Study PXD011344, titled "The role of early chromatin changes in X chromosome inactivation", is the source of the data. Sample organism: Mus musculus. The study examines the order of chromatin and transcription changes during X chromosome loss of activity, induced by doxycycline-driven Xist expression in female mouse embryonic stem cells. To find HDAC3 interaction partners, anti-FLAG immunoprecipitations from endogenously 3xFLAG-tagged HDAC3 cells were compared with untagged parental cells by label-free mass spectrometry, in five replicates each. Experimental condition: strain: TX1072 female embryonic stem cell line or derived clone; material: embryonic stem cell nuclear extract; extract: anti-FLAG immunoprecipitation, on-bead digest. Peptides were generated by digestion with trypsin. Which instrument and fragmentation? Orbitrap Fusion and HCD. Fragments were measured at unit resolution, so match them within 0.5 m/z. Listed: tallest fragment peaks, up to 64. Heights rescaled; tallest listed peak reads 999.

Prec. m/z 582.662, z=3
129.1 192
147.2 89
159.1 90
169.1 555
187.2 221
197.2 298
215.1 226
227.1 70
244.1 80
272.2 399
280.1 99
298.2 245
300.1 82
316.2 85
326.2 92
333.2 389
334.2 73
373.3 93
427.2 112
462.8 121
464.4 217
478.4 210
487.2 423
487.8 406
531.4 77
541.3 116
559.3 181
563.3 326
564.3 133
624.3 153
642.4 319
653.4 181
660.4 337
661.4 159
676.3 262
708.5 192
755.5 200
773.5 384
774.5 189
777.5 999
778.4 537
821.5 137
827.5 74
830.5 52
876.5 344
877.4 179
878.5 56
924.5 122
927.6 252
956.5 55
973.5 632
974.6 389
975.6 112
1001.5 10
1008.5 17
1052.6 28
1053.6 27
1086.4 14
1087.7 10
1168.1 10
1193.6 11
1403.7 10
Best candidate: ITKDTTLPVTLTEWK
Confidence in the match: high, 99%
Other possibilities: none close
Mods: none
Formula: C80H132N18O25
Monoisotopic mass: 1744.9611 Da
Source protein: DENN domain-containing protein 2C (Dennd2c, Q6P9P8)
Position in protein: 366-380
Neutral mass: 1744.964 Da
Fragment assignments:
- 129.1: y1-H2O
- 147.2: y1
- 159.1: Imm-W
- 187.2: a2
- 197.2: b2-H2O
- 215.1: b2
- 280.1: b5 2+
- 316.2: y2-NH3
- 326.2: b3-NH3
- 333.2: y2
- 478.4: y8-H2O 2+
- 487.2: y8 2+
- 531.4: a5
- 541.3: b5-H2O
- 559.3: b5
- 563.3: y4
- 564.3: y4 M+1
- 642.4: b6-H2O
- 660.4: b6
- 661.4: b6 M+1
- 676.3: y5
- 755.5: b7-H2O
- 773.5: b7
- 774.5: b7 M+1
- 777.5: y6
- 778.4: y6 M+1
- 876.5: y7
- 877.4: y7 M+1
- 956.5: y8-NH3
- 973.5: y8
- 974.6: y8 M+1
- 1052.6: b10-H2O
- 1403.7: y12